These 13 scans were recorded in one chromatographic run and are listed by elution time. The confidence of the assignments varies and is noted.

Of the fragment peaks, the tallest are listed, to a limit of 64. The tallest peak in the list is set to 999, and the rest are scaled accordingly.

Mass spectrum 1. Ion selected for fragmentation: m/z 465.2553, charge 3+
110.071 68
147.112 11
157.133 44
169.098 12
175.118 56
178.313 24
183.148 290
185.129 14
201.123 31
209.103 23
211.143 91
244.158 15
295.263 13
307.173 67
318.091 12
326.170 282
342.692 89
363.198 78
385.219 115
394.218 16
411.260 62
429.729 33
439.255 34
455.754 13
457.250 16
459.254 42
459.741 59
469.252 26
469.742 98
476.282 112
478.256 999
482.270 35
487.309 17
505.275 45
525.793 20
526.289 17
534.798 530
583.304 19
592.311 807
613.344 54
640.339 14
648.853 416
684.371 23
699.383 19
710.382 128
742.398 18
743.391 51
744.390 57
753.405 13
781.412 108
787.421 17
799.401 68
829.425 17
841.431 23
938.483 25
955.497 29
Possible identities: not identified
Measured neutral mass: 1392.744 Da

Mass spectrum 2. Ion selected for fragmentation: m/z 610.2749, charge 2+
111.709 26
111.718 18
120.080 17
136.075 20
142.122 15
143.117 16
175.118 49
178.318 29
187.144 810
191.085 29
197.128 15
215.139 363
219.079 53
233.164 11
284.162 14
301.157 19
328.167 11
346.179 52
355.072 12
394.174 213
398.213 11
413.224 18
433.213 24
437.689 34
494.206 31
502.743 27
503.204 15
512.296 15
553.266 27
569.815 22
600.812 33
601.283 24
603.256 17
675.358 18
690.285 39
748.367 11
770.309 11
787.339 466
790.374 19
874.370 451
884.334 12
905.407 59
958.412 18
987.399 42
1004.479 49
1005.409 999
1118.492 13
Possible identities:
1. TIMSPSC[+125.0477]AER (confident)
Modifications: N-ethylmaleimide on C7 | Intensity explained: 87% | Measured neutral mass: 1218.535 Da
Matched peaks: y1 at 175.118; y4 at 603.256; y5 at 690.285; y6 at 787.339; y6^2 at 394.174; y7 at 874.370; y7^2 at 437.689; y8 at 1005.409; y8^2 at 503.204; y9 at 1118.492; b2 at 215.139; b3 at 346.179; b4 at 433.213; y6-NH3 at 770.309; y8-H2O at 987.399; y8-H2O^2 at 494.206; b2-H2O at 197.128; b3-H2O at 328.167; a2 at 187.144; int. MS-CO at 191.085; int. MS at 219.079

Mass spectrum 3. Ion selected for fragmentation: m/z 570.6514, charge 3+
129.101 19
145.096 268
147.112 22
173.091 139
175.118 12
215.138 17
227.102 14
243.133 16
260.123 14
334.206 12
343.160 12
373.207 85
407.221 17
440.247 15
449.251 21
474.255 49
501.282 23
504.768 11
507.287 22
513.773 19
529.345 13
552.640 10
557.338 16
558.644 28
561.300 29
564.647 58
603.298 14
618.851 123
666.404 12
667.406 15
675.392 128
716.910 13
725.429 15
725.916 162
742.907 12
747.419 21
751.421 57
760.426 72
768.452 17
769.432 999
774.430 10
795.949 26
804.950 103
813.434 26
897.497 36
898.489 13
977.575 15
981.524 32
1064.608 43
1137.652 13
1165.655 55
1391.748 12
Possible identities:
1. TASTLVRPAPLETPEK (confident)
Modifications: none | Intensity explained: 81% | Measured neutral mass: 1708.932 Da
Matched peaks: y1 at 147.112; y3 at 373.207; y5 at 603.298; y7 at 813.434; y7^2 at 407.221; y9 at 981.524; y12^2 at 675.392; y13^2 at 725.916; y14^2 at 769.432; y15^2 at 804.950; b2 at 173.091; b3 at 260.123; b5 at 474.255; b12^2 at 618.851; y1-H2O at 129.101; y13-H2O^2 at 716.910; y14-H2O^2 at 760.426; y15-H2O^2 at 795.949; b4-H2O at 343.160; a2 at 145.096; precursor-H2O^3 at 564.647; int. TL at 215.138; int. PE at 227.102; int. LE at 243.133

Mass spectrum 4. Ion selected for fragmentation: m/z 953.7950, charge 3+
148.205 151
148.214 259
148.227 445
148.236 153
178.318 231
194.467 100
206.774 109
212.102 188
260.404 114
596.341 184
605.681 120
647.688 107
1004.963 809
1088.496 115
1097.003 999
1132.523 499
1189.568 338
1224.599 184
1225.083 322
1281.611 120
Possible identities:
1. NPSLALAPSPPAHTSSPSDSTTSASPPER (possible)
Measured neutral mass: 2858.363 Da
Matched peaks: y20^2 at 1004.963; y22^2 at 1097.003; y23^2 at 1132.523; y25^2 at 1224.599; b2 at 212.102; b6 at 596.341; y22-NH3^2 at 1088.496

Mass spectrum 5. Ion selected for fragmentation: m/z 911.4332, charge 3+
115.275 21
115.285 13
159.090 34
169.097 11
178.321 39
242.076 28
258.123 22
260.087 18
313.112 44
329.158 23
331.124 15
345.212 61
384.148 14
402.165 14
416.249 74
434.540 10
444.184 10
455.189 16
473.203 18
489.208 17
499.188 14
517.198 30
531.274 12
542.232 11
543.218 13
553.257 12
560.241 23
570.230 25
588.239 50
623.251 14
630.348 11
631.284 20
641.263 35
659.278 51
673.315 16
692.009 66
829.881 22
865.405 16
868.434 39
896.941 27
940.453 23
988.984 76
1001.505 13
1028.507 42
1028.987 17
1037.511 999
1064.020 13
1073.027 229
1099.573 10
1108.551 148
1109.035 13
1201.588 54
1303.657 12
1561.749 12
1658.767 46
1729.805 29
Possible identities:
1. DGSAWAAPPSGPPTHNSTNASVVDAPTK (confident)
Modifications: none | Intensity explained: 84% | Organism: Rhodotorula toruloides | Measured neutral mass: 2731.278 Da
Matched peaks: y3 at 345.212; y4 at 416.249; y5 at 531.274; y6 at 630.348; y13 at 1303.657; y17^2 at 868.434; y18^2 at 896.941; y19^2 at 940.453; y20^2 at 988.984; y21^2 at 1037.511; y22^2 at 1073.027; y23^2 at 1108.551; y24^2 at 1201.588; b3 at 260.087; b4 at 331.124; b5 at 517.198; b6 at 588.239; b7 at 659.278; y21-H2O^2 at 1028.507; y21-NH3^2 at 1028.987; y22-H2O^2 at 1064.020; b3-H2O at 242.076; b4-H2O at 313.112; b5-H2O at 499.188; b6-H2O at 570.230; b7-H2O at 641.263; a5 at 489.208; a6 at 560.241; a7 at 631.284; int. AP at 169.097; int. AW at 258.123; int. AWA at 329.158; imm. W at 159.090

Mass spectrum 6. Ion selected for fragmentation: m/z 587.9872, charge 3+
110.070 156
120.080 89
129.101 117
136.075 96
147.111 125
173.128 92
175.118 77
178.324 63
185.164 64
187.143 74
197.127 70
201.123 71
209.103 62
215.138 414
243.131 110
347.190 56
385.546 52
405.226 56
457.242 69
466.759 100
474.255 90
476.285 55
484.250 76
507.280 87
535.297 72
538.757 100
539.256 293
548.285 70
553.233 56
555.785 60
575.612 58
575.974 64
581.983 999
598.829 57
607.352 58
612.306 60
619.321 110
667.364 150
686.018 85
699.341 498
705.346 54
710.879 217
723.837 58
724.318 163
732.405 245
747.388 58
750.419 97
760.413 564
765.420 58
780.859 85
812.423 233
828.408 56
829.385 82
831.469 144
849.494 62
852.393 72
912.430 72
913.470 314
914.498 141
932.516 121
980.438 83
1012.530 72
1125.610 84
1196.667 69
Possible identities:
1. EIVSHALVTLSQHAEK (confident)
Modifications: none | Intensity explained: 70% | Measured neutral mass: 1760.940 Da
Matched peaks: y1 at 147.111; y3 at 347.190; y4 at 484.250; y5 at 612.306; y6 at 699.341; y7 at 812.423; y8 at 913.470; y8^2 at 457.242; y9 at 1012.530; y10 at 1125.610; y11 at 1196.667; y11^2 at 598.829; y12^2 at 667.364; y13^2 at 710.879; y13^3 at 474.255; y14^2 at 760.413; y14^3 at 507.280; b2 at 243.131; b7 at 750.419; b8 at 849.494; y1-H2O at 129.101; b5-H2O at 548.285; b6-H2O at 619.321; b7-H2O at 732.405; b8-H2O at 831.469; b9-H2O at 932.516; b9-H2O^2 at 466.759; a2 at 215.138; precursor-H2O^3 at 581.983; int. VT-CO at 173.128; int. VT at 201.123; int. HA at 209.103; imm. H at 110.070

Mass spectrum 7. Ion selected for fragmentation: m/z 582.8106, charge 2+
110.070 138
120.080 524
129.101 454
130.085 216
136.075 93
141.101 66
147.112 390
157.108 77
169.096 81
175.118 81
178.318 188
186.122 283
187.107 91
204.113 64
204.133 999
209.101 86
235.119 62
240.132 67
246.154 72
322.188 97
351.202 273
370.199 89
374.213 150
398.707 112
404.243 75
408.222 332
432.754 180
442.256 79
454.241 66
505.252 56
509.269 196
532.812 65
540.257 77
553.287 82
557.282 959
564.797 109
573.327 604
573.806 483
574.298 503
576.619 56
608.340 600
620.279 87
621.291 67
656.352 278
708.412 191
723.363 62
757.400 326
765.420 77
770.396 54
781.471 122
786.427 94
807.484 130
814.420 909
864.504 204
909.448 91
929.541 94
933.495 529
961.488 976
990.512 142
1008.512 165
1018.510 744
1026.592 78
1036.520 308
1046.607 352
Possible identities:
1. RVWDVTGFGK (confident)
Modifications: none | Intensity explained: 71% | Organism: Rhodotorula toruloides | Measured neutral mass: 1163.607 Da
Matched peaks: y1 at 147.112; y2 at 204.133; y3 at 351.202; y4 at 408.222; y5 at 509.269; y6 at 608.340; y7 at 723.363; y8 at 909.448; y9 at 1008.512; b3 at 442.256; b4 at 557.282; b5 at 656.352; b6 at 757.400; b7 at 814.420; b8 at 961.488; b9 at 1018.510; y1-H2O at 129.101; y1-NH3 at 130.085; y2-H2O at 186.122; y2-NH3 at 187.107; y9-H2O at 990.512; b4-NH3 at 540.257; b6-H2O^2 at 370.199; b7-H2O^2 at 398.707; a7 at 786.427; a8 at 933.495; precursor-H2O^2 at 573.806; precursor-NH3^2 at 574.298; imm. F at 120.080

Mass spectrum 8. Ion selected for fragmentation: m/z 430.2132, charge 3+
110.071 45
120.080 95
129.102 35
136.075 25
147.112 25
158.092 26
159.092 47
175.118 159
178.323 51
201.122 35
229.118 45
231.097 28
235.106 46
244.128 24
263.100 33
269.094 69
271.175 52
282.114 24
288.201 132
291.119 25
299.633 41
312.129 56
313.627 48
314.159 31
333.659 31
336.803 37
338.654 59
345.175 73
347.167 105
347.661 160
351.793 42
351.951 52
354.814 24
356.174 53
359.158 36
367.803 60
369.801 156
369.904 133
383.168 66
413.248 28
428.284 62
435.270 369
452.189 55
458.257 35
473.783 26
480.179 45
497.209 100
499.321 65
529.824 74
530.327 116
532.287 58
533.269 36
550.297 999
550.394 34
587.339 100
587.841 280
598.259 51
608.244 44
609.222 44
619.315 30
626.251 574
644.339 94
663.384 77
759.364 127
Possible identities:
1. SSHANELDFLR (confident)
Modifications: none | Intensity explained: 57% | Measured neutral mass: 1287.618 Da
Matched peaks: y1 at 175.118; y2 at 288.201; y3 at 435.270; y4 at 550.297; y5 at 663.384; b3 at 312.129; b4 at 383.168; b5 at 497.209; b6 at 626.251; b6^2 at 313.627; y1-NH3 at 158.092; y2-NH3 at 271.175; y4-H2O at 532.287; y4-NH3 at 533.269; b5-NH3 at 480.179; b6-H2O at 608.244; b6-NH3 at 609.222; a6 at 598.259; int. LD-CO at 201.122; int. LD at 229.118; int. DF-CO at 235.106; int. DF at 263.100; int. HANE at 452.189; imm. H at 110.071; imm. F at 120.080

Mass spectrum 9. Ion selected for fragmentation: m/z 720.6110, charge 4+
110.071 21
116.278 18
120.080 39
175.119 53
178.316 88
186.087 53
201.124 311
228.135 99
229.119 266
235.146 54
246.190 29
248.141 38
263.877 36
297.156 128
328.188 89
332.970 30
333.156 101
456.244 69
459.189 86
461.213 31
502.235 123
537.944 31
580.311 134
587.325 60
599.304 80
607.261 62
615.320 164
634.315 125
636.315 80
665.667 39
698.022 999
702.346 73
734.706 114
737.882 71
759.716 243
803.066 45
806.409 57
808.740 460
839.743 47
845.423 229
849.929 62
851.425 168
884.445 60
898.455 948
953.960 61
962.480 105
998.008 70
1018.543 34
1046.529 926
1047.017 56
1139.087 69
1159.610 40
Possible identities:
1. DLVQFGQPAQPSHSLDGEREEVVVSR (confident)
Modifications: none | Intensity explained: 78% | Organism: Rhodotorula toruloides | Measured neutral mass: 2878.415 Da
Matched peaks: y1 at 175.119; y10 at 1159.610; y10^2 at 580.311; y13^2 at 737.882; y14^2 at 806.409; y14^3 at 537.944; y15^2 at 849.929; y16^2 at 898.455; y16^3 at 599.304; y17^2 at 962.480; y18^2 at 998.008; y18^3 at 665.667; y19^2 at 1046.529; y19^3 at 698.022; y21^3 at 759.716; y22^3 at 808.740; y23^3 at 851.425; y24^3 at 884.445; b2 at 229.119; b3 at 328.188; b4 at 456.244; b18^2 at 953.960; a2 at 201.124; int. GQ at 186.087; int. VQ at 228.135; int. QPA at 297.156; int. QFG at 333.156; int. QFGQ at 461.213; imm. H at 110.071; imm. F at 120.080

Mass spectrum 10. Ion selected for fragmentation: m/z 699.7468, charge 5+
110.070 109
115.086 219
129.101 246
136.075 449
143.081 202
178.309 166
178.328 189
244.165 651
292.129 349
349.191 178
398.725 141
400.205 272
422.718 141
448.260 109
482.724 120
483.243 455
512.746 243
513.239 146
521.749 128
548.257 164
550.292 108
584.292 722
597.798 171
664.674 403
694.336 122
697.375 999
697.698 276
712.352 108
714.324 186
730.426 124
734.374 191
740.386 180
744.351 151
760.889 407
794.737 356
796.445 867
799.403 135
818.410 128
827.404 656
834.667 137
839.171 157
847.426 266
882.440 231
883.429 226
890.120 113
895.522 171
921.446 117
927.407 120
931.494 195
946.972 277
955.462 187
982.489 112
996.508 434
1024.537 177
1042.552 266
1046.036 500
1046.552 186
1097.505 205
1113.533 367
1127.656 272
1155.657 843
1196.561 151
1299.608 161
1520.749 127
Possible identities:
1. AANDREGLQSAYQVVEDKPTGAC[+125.0477]AVVITGHNR (confident)
Modifications: N-ethylmaleimide on C23 | Intensity explained: 66% | Measured neutral mass: 3493.698 Da
Matched peaks: y4 at 483.243; y5 at 584.292; y6 at 697.375; y6^2 at 349.191; y7 at 796.445; y7^2 at 398.725; y8 at 895.522; y8^2 at 448.260; y10^2 at 597.798; y13^2 at 712.352; y14 at 1520.749; y14^2 at 760.889; y15^3 at 550.292; y16^2 at 882.440; y17^2 at 946.972; y18^2 at 996.508; y18^3 at 664.674; y19^2 at 1046.036; y19^3 at 697.698; y20^3 at 740.386; y21^3 at 794.737; y22^3 at 818.410; y23^3 at 847.426; y24^3 at 890.120; b2 at 143.081; b7 at 714.324; b8 at 827.404; b9 at 955.462; b10^2 at 521.749; b11 at 1113.533; b10-H2O^2 at 512.746; b10-NH3^2 at 513.239; b11-H2O^2 at 548.257; a2 at 115.086; a8 at 799.403; int. YQ at 292.129; imm. H at 110.070; imm. Y at 136.075

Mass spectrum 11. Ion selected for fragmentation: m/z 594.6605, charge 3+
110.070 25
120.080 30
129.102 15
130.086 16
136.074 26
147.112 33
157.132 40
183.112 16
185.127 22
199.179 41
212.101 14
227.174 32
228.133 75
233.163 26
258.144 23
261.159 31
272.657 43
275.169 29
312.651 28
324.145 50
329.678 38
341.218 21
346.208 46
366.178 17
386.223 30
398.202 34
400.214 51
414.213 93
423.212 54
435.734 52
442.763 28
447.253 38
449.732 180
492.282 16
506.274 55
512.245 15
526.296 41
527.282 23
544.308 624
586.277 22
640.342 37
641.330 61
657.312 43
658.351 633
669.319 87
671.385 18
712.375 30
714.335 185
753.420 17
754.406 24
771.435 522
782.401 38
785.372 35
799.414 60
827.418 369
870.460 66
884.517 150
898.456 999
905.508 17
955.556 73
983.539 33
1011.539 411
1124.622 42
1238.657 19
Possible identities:
1. WHVYAGLAILNPTAQK (confident)
Modifications: none | Intensity explained: 91% | Measured neutral mass: 1780.960 Da
Matched peaks: y1 at 147.112; y2 at 275.169; y3 at 346.208; y4 at 447.253; y5 at 544.308; y5^2 at 272.657; y6 at 658.351; y6^2 at 329.678; y7 at 771.435; y7^2 at 386.223; y8 at 884.517; y8^2 at 442.763; y9 at 955.556; b2 at 324.145; b3 at 423.212; b4 at 586.277; b5 at 657.312; b6 at 714.335; b7 at 827.418; b7^2 at 414.213; b8 at 898.456; b8^2 at 449.732; b9 at 1011.539; b9^2 at 506.274; b10 at 1124.622; b11 at 1238.657; b14^2 at 754.406; y1-H2O at 129.102; y1-NH3 at 130.086; y2-NH3 at 258.144; y5-H2O at 526.296; y5-NH3 at 527.282; y6-H2O at 640.342; y6-NH3 at 641.330; y7-H2O at 753.420; y13-H2O^2 at 671.385; a8 at 870.460; a9 at 983.539; int. LA-CO at 157.132; int. LA at 185.127; int. IL-CO at 199.179; int. NP at 212.101; int. IL at 227.174; int. LN at 228.133; int. ILN at 341.218; int. PTAQ at 398.202; imm. H at 110.070; imm. Y at 136.074

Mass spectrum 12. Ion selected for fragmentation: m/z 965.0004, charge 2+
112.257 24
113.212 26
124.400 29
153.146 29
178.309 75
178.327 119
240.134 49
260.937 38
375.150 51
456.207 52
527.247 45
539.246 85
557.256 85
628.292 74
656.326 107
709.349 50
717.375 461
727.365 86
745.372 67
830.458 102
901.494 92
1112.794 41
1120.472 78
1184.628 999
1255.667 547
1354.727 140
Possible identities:
1. VTSEGTVAPWALPSLSGEK (probable)
Modifications: none | Intensity explained: 79% | Measured neutral mass: 1927.986 Da
Matched peaks: y7 at 717.375; y8 at 830.458; y9 at 901.494; y11 at 1184.628; y12 at 1255.667; y13 at 1354.727; b8 at 745.372; b5-H2O at 456.207; b6-H2O at 557.256; b7-H2O at 656.326; b8-H2O at 727.365; int. TSEG at 375.150

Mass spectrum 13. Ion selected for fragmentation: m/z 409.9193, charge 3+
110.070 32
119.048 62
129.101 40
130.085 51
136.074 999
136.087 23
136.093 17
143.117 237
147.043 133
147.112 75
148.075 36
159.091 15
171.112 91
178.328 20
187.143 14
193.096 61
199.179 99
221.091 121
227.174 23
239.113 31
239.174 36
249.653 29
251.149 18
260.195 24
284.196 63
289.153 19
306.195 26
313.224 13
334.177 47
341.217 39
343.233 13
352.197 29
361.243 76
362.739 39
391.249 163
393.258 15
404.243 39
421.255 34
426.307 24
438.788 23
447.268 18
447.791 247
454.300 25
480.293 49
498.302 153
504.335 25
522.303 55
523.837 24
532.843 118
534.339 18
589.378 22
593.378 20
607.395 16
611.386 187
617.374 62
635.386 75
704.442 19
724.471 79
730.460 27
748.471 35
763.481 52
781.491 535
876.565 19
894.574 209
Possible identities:
1. YGLLGLLHTIK (confident)
Modifications: none | Intensity explained: 84% | Measured neutral mass: 1226.736 Da
Matched peaks: y1 at 147.112; y2 at 260.195; y3 at 361.243; y4 at 498.302; y4^2 at 249.653; y5 at 611.386; y5^2 at 306.195; y6 at 724.471; y6^2 at 362.739; y7 at 781.491; y7^2 at 391.249; y8 at 894.574; y8^2 at 447.791; y9^2 at 504.335; y10^2 at 532.843; b2 at 221.091; b3 at 334.177; y1-H2O at 129.101; y1-NH3 at 130.085; y3-H2O at 343.233; y4-H2O at 480.293; y5-H2O at 593.378; y7-H2O at 763.481; y8-H2O at 876.565; y8-H2O^2 at 438.788; y10-H2O^2 at 523.837; a2 at 193.096; precursor-NH3^3 at 404.243; int. GL-CO at 143.117; int. GL at 171.112; int. LL-CO at 199.179; int. LL at 227.174; int. HT at 239.113; int. LH at 251.149; int. GLL at 284.196; int. GLLG at 341.217; int. LHT at 352.197; int. GLLH at 421.255; imm. H at 110.070; imm. Y at 136.074

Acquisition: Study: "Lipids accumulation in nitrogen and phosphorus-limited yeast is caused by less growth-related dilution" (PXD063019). Species in the dataset: Yarrowia lipolytica and Rhodotorula toruloides. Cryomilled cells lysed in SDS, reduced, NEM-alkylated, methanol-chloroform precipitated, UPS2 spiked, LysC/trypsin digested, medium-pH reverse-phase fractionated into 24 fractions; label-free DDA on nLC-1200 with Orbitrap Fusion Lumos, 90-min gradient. The sample: strain: IFO0880; material: cells; method: label-free data-dependent acquisition, Orbitrap Fusion Lumos. Digestion protease: trypsin. Fragmentation technique: HCD.